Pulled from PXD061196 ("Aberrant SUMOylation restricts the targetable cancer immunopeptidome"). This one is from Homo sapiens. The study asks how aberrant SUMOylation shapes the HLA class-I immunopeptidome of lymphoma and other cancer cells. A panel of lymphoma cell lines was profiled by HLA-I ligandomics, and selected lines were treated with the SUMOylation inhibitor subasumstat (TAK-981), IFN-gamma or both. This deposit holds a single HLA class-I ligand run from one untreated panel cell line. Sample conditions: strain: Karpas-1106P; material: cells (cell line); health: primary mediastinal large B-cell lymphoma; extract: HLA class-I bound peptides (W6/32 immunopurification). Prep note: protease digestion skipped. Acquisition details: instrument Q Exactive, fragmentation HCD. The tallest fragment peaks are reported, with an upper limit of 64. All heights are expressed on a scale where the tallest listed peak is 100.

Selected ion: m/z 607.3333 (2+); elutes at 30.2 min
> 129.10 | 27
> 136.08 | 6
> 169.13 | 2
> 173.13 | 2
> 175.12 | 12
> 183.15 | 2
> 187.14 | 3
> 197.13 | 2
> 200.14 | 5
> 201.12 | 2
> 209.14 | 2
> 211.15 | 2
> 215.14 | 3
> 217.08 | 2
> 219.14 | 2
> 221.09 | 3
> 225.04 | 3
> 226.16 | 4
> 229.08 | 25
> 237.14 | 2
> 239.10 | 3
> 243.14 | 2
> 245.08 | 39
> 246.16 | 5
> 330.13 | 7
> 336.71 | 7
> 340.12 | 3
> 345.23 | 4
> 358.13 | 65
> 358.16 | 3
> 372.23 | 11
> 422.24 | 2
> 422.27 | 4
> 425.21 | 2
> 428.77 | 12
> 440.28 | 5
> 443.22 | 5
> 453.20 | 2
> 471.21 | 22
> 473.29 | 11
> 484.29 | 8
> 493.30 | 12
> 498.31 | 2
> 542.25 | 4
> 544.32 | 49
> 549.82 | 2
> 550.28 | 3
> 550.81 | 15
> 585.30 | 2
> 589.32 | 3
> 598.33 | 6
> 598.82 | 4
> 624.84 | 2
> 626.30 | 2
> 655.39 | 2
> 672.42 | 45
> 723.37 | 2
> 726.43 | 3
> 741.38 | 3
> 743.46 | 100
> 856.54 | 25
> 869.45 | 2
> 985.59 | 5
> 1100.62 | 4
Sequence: (ac)-ADEIAKAQVAR
P(correct): 99%
Modified residues: acetylation on the N-terminus; Formula: C51H88N16O18; Monoisotopic mass: 1212.6463 Da; Precursor mass error: +4.8 ppm; Share of listed intensity explained: 85%; Source protein: Adenosine 5'-monophosphoramidase HINT1 (HINT1, P49773); Location: 2-12; Taxon: Homo sapiens; Residues the ladder does not order: none
Peak identities: y1 at 175.12, y2 at 246.16, y3 at 345.23, y4 at 473.29, y5 at 544.32, y6 at 672.42, y6(2+) at 336.71, y7 at 743.46, y7(2+) at 372.23, y8 at 856.54, y8(2+) at 428.77, y9 at 985.59, y9(2+) at 493.30, y10 at 1100.62, y10(2+) at 550.81, b2 at 229.08, b3 at 358.13, b4 at 471.21, b5 at 542.25, b7 at 741.38, b8 at 869.45, y6-NH3 at 655.39, y7-NH3 at 726.43, y9-H2O(2+) at 484.29, b3-H2O at 340.12, b4-H2O at 453.20, b7-H2O at 723.37, a3 at 330.13, a4 at 443.22, precursor-H2O(2+) at 598.33, precursor-NH3(2+) at 598.82, internal AK at 200.14, internal EI-CO at 215.14, internal DE-CO at 217.08, internal EI at 243.14, internal DE at 245.08, internal DEI at 358.16